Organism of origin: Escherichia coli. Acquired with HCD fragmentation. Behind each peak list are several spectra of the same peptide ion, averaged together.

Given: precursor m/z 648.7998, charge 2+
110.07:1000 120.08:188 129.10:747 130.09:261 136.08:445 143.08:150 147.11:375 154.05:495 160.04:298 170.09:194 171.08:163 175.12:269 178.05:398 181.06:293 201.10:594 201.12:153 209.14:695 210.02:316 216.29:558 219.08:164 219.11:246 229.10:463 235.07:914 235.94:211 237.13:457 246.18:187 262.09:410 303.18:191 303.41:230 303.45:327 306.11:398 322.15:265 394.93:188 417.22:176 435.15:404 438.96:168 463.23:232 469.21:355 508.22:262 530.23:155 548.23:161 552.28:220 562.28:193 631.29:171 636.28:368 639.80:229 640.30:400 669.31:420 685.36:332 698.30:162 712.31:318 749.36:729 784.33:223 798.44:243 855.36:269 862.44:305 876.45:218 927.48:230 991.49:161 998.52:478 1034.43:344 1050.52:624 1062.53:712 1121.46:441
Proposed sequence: SM(ox)AEIIQADM(ox)R [99%]
Formula: C51H89N15O20S2; Explained intensity: 31%; Bond coverage: 8 of 10; Source protein: Nickel-binding periplasmic protein (nikA, P33590); Position in protein: 377-387; Taxon: Escherichia coli; Residues the ladder does not order: S1-M2, A8-D9
Peak assignments:
110.07:1000(none) 120.08:188(none) 129.10:747(none) 130.09:261(none) 136.08:445(none) 143.08:150(none) 147.11:375(none) 154.05:495(none) 160.04:298(none) 170.09:194(none) 171.08:163(b2-CH4SO) 175.12:269(y1) 178.05:398(none) 181.06:293(none) 201.10:594(none) 201.12:153(none) 209.14:695(none) 210.02:316(none) 216.29:558(none) 219.08:164(none) 219.11:246(none) 229.10:463(none) 235.07:914(b2) 235.94:211(none) 237.13:457(none) 246.18:187(none) 262.09:410(none) 303.18:191(none) 303.41:230(none) 303.45:327(none) 306.11:398(b3) 322.15:265(y2) 394.93:188(none) 417.22:176(none) 435.15:404(b4) 438.96:168(none) 463.23:232(none) 469.21:355(none) 508.22:262(y4) 530.23:155(b5-H2O) 548.23:161(b5) 552.28:220(none) 562.28:193(none) 631.29:171(none) 636.28:368(y5) 639.80:229(p-H2O 2+) 640.30:400(none) 669.31:420(none) 685.36:332(y6-CH4SO) 698.30:162(none) 712.31:318(none) 749.36:729(y6) 784.33:223(none) 798.44:243(y7-CH4SO) 855.36:269(none) 862.44:305(y7) 876.45:218(none) 927.48:230(y8-CH4SO) 991.49:161(y8) 998.52:478(y9-CH4SO) 1034.43:344(none) 1050.52:624(none) 1062.53:712(y9) 1121.46:441(none)